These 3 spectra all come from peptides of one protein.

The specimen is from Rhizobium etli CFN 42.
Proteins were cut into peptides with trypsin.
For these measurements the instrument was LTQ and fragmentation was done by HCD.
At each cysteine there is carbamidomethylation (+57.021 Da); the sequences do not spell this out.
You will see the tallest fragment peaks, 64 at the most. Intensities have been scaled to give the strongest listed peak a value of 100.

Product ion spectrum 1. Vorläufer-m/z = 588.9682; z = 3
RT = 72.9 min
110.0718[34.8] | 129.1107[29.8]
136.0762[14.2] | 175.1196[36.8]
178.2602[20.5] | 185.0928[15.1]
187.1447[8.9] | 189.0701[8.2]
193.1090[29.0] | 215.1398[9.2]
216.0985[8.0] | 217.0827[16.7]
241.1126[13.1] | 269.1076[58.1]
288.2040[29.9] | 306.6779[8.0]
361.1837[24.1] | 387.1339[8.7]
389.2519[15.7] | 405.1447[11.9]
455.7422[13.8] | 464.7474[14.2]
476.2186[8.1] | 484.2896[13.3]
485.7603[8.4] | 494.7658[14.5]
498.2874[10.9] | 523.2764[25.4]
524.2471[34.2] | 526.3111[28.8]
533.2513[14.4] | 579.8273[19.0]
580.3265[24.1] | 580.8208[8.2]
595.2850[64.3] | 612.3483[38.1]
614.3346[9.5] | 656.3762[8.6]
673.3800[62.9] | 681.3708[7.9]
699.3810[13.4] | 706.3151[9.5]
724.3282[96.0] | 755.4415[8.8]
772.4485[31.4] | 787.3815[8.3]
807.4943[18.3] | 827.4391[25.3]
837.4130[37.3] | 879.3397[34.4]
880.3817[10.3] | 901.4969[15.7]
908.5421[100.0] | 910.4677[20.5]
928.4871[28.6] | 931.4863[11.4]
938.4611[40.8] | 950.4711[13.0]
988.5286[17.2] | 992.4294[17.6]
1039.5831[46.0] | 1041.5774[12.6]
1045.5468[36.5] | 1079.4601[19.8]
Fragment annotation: 175.12 -> y1; 361.18 -> y3; 524.25 -> y4; 595.29 -> y5; 724.33 -> y6; 837.41 -> y7; 938.46 -> y8; 484.29 -> b4; 612.35 -> b5; 306.68 -> b5²⁺; 699.38 -> b6; 827.44 -> b7; 928.49 -> b8; 464.75 -> b8²⁺; 1041.58 -> b9; 706.32 -> y6-H2O; 681.37 -> b6-H2O; 455.74 -> b8-H2O²⁺; 787.38 -> b14-NH3²⁺; 136.08 -> Y immonium
Potential peptides:
#1 LRDVQSQTLEAYGER	firm
Another precursor seems to contribute: MGSEVFHTLR (2+, m/z 588.80): 189.07 -> b2; 288.20 -> y2; 389.25 -> y3; 405.14 -> b4; 526.31 -> y4; 673.38 -> y5; 772.45 -> y6; 901.50 -> y7; 988.53 -> y8; 1045.55 -> y9

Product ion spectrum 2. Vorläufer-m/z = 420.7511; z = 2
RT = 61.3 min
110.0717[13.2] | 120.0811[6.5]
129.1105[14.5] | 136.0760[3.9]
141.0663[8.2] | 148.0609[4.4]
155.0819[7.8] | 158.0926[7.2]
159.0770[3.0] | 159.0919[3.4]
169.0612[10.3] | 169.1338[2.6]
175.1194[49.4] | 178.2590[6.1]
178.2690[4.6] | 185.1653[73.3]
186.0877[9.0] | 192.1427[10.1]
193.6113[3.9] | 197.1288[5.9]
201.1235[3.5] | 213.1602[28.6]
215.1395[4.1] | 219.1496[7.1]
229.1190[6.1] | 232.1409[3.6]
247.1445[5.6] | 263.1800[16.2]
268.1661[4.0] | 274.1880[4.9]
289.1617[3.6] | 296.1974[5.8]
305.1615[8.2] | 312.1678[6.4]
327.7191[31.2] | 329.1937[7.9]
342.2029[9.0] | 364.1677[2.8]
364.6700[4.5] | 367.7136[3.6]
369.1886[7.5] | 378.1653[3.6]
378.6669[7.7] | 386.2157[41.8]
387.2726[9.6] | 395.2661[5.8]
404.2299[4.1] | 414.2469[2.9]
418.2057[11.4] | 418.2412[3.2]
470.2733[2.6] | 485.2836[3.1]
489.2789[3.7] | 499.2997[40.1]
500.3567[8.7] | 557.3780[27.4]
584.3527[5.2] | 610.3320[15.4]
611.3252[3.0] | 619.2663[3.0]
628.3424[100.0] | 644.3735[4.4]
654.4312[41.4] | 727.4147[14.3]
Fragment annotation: 175.12 -> y1; 232.14 -> y2; 329.19 -> y3; 386.22 -> y4; 193.61 -> y4²⁺; 499.30 -> y5; 628.34 -> y6; 727.41 -> y7; 213.16 -> b2; 342.20 -> b3; 158.09 -> y1-NH3; 312.17 -> y3-NH3; 369.19 -> y4-NH3; 610.33 -> y6-H2O; 185.17 -> a2; 155.08 -> int GP; 201.12 -> int VE-CO; 229.12 -> int VE; 268.17 -> int IGP
Potential peptides:
#1 LVEIGPGR	firm

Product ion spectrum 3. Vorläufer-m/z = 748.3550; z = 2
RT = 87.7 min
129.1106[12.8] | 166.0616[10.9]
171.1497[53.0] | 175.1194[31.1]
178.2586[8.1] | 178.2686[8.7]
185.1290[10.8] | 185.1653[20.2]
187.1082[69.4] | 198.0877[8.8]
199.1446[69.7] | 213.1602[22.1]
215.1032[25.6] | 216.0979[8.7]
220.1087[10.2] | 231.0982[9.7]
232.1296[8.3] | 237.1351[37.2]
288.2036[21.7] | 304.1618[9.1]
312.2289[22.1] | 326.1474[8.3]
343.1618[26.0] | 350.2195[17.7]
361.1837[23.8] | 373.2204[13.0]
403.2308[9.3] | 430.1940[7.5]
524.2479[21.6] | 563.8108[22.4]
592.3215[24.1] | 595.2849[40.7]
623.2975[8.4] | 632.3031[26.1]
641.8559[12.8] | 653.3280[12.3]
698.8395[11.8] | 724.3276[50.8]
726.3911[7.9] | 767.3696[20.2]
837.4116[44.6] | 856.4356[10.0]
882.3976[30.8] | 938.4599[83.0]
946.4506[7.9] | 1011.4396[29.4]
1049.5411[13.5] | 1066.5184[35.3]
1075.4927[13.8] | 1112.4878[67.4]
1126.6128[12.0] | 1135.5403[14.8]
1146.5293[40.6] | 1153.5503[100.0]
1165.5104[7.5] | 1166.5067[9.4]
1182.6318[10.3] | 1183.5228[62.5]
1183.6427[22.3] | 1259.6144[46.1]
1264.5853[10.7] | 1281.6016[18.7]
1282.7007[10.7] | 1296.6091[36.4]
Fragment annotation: 175.12 -> y1; 304.16 -> y2; 361.18 -> y3; 524.25 -> y4; 595.28 -> y5; 724.33 -> y6; 837.41 -> y7; 938.46 -> y8; 1066.52 -> y9; 1153.55 -> y10; 1281.60 -> y11; 215.10 -> b2; 343.16 -> b3; 430.19 -> b4; 1264.59 -> y11-NH3; 632.30 -> y11-H2O²⁺; 187.11 -> a2; 198.09 -> int QS-H2O; 216.10 -> int QS
Potential peptides:
#1 DVQSQTLEAYGER	firm

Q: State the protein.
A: Hypothetical conserved protein (RHE_CH03019, Q2K5V0).

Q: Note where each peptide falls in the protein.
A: LVEIGPGR (82-89), LRDVQSQTLEAYGER (122-136), DVQSQTLEAYGER (124-136).

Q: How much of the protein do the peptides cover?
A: They cover 23 of 366 residues (6%).